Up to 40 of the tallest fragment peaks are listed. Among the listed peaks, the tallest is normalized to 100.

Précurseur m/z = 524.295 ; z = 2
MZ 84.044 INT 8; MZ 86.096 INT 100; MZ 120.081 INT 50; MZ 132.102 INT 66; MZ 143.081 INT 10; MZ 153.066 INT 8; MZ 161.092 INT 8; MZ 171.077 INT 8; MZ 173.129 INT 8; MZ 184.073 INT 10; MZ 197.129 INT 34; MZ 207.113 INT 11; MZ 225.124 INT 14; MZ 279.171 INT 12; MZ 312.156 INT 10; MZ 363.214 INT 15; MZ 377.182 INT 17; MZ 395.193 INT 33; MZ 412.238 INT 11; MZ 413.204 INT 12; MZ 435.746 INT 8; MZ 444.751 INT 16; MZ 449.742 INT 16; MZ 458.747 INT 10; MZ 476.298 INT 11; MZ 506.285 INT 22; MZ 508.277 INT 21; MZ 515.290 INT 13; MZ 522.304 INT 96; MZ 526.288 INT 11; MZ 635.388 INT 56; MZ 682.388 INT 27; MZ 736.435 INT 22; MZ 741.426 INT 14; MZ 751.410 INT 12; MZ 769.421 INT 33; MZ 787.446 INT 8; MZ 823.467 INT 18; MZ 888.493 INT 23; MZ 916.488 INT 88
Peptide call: (-17.03)-QLSTIRSFL
Confidence: 0.99
Explained intensity: 85% | Backbone bonds with an ion: 7 of 8 | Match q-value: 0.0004 | Protein: Eukaryotic translation initiation factor 3 subunit L (EIF3L, Q9Y262) | Location: 456-464 | Neutral mass: 1046.575 Da
Fragment annotation: 132.102 -> y1 | 279.171 -> y2 | 522.304 -> y4 | 635.388 -> y5 | 736.435 -> y6 | 823.467 -> y7 | 412.238 -> y7^2 | 225.124 -> b2 | 312.156 -> b3 | 413.204 -> b4 | 526.288 -> b5 | 682.388 -> b6 | 769.421 -> b7 | 916.488 -> b8 | 458.747 -> b8^2 | 207.113 -> b2-H2O | 395.193 -> b4-H2O | 508.277 -> b5-H2O | 751.410 -> b7-H2O | 449.742 -> b8-H2O^2 | 84.044 -> a1 | 197.129 -> a2 | 741.426 -> a7 | 888.493 -> a8 | 515.290 -> p-H2O^2 | 86.096 -> Imm-L/I | 120.081 -> Imm-F

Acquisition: The sample originates from Homo sapiens. Recorded for this sample: run type: fraction series; strain: SK-N-MC expressing HLA-A*02:01; material: cells; health: Ewing sarcoma; treatment: interferon gamma; dose: 100 IU/mL; time: 24 h; extract: HLA class I peptides (bb7.2 immunoprecipitation); fraction: 7. A protease was not used on the sample before the peptides were measured. MS/MS on Orbitrap Fusion, fragmentation by HCD.